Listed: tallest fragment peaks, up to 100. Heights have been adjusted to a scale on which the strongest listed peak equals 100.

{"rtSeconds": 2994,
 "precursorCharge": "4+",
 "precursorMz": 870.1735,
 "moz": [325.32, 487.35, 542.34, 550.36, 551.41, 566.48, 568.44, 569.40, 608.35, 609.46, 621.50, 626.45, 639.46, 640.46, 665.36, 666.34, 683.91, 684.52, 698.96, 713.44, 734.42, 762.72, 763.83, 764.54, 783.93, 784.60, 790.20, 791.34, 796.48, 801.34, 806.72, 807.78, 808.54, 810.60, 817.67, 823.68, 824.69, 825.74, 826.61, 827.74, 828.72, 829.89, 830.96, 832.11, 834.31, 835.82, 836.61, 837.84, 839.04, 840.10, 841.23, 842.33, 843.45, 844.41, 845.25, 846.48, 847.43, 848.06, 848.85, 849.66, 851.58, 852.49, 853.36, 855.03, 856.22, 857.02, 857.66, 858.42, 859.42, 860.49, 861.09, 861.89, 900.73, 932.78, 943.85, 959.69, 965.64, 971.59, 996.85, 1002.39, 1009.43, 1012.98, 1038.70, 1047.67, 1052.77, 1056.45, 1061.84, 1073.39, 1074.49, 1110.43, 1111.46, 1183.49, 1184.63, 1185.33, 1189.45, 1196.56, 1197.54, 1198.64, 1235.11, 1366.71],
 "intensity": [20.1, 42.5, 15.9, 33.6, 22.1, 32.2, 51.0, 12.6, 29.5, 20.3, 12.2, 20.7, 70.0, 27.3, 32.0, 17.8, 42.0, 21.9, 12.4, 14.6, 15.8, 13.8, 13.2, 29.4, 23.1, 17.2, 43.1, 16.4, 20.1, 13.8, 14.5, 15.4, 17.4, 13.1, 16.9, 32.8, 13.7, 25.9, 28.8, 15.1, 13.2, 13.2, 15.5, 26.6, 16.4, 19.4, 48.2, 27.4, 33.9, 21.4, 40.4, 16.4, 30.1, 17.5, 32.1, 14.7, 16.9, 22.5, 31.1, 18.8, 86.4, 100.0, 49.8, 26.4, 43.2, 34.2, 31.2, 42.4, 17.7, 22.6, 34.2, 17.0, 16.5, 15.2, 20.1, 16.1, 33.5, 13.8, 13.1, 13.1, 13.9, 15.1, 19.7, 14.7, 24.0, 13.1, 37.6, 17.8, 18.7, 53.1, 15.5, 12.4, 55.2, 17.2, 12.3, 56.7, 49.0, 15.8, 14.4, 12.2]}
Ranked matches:
#1 QQGVYSQFATPQGQASQGFTPGTGNVQM(ox)PPPQK, 0.90
Modified residues: oxidation on M28
Formula: C151H229N43O50S
Monoisotopic mass: 3476.6419 Da
Backbone bonds with an ion: 10 of 32
Annotated peaks:
  566.48 y5
  713.44 y6
  841.23 y7
  1366.71 y13
  683.91 y13++
  734.42 y14++
  836.61 y16++
  900.73 y17++
  943.85 y18++
  1184.63 y23++
  1235.11 y24++
  1009.43 b9
  1110.43 b10
  1056.45 b20++
  1189.45 b11-H2O
  842.33 y7 isotope

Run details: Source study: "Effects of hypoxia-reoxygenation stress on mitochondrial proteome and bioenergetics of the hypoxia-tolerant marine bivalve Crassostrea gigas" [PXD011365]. Material from Magallana gigas was analysed. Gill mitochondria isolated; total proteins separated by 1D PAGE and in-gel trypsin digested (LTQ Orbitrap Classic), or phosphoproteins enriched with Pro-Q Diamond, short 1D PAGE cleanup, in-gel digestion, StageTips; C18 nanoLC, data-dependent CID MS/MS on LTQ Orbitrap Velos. Recorded for this sample: material: gill mitochondria. Proteins were proteolysed with trypsin. Precursor fragmentation: CID. Fragment masses are of low resolution, good to about 0.5 m/z.